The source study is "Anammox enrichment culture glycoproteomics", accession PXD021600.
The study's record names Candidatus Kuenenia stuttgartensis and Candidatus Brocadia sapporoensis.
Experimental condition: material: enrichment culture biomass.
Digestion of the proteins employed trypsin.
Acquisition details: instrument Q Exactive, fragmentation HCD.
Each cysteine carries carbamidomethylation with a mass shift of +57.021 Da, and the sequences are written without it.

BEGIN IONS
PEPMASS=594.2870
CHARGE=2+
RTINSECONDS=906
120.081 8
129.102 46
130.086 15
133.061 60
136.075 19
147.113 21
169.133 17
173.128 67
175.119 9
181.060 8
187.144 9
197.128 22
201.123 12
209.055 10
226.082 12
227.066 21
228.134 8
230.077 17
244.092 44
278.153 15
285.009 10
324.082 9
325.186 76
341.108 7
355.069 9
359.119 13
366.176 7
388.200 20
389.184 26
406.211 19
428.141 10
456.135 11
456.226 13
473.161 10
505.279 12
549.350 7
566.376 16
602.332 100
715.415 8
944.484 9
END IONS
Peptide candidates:
  DQDNIPVQMK (prob. 99%)
Mods: none | Chemical formula: C49H82N14O18S | Matched intensity: 67% | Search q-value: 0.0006
Peaks accounted for:
| m/z | ion |
|---|---|
| 147.113 | y1+ |
| 278.153 | y2+ |
| 406.211 | y3+ |
| 505.279 | y4+ |
| 602.332 | y5+ |
| 715.415 | y6+ |
| 944.484 | y8+ |
| 244.092 | b2+ |
| 359.119 | b3+ |
| 473.161 | b4+ |
| 129.102 | y1-H2O+ |
| 130.086 | y1-NH3+ |
| 388.200 | y3-H2O+ |
| 389.184 | y3-NH3+ |
| 226.082 | b2-H2O+ |
| 227.066 | b2-NH3+ |
| 341.108 | b3-H2O+ |
| 456.135 | b4-NH3+ |
| 169.133 | internal-PV-CO |
| 197.128 | internal-PV |
| 228.134 | internal-NI |
| 230.077 | internal-DN |
| 325.186 | internal-NIP |
| 456.226 | internal-PVQM |